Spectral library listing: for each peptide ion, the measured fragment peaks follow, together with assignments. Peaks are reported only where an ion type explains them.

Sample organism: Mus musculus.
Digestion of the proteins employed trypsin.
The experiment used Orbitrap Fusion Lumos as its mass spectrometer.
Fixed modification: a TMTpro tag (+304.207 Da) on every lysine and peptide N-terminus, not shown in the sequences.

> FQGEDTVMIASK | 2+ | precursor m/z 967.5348
305.21, 99.7 (tag ion);
424.29, 36.7 (a(1));
451.32, 81.7 (y(1));
452.28, 87.2 (b(1));
538.35, 82.6 (y(2));
580.34, 35.5 (b(2));
609.39, 72.5 (y(3));
722.47, 36.4 (y(4));
853.51, 41.7 (y(5));
881.43, 80.3 (b(5));
982.48, 77.7 (b(6));
1063.54, 24.3 (b(7)-H2O);
1081.55, 88.6 (b(7));
1212.59, 100.0 (b(8));
1325.67, 49.0 (b(9));
1396.70, 29.3 (b(10))
Confidence: near certain